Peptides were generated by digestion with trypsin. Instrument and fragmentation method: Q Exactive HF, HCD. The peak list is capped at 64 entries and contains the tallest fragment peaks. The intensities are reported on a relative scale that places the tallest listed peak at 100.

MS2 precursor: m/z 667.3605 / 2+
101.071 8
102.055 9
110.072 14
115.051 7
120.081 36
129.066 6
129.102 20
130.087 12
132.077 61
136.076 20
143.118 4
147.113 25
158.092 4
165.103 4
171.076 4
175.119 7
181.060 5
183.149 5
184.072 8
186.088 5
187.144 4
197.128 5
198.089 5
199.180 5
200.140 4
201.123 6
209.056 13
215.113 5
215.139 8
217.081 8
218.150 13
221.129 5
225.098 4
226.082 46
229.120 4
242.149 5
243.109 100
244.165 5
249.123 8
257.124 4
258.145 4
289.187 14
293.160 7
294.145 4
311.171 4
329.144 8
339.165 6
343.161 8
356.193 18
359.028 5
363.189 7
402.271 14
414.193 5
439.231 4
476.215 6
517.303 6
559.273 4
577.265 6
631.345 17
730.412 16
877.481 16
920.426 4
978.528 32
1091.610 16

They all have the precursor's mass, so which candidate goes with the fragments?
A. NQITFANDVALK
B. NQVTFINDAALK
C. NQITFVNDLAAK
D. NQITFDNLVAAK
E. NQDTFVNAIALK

C

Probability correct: 0.99
Assignments:
m/z 101.071: imm(Q)
m/z 120.081: imm(F)
m/z 129.102: y1-H2O
m/z 130.087: y1-NH3
m/z 147.113: y1
m/z 187.144: int. IT-CO
m/z 197.128: int. IT-H2O
m/z 200.140: y2-H2O
m/z 201.123: y2-NH3
m/z 215.113: a2
m/z 215.139: int. IT
m/z 218.150: y2
m/z 221.129: int. TF-CO
m/z 225.098: b2-H2O
m/z 226.082: b2-NH3
m/z 229.120: int. DL
m/z 242.149: int. QI
m/z 243.109: b2
m/z 249.123: int. TF
m/z 289.187: y3
m/z 329.144: int. VND
m/z 339.165: b3-NH3
m/z 343.161: int. NDL
m/z 356.193: b3
m/z 402.271: y4
m/z 439.231: b4-H2O
m/z 476.215: int. FVND
m/z 517.303: y5
m/z 631.345: y6
m/z 730.412: y7
m/z 877.481: y8
m/z 978.528: y9
m/z 1091.610: y10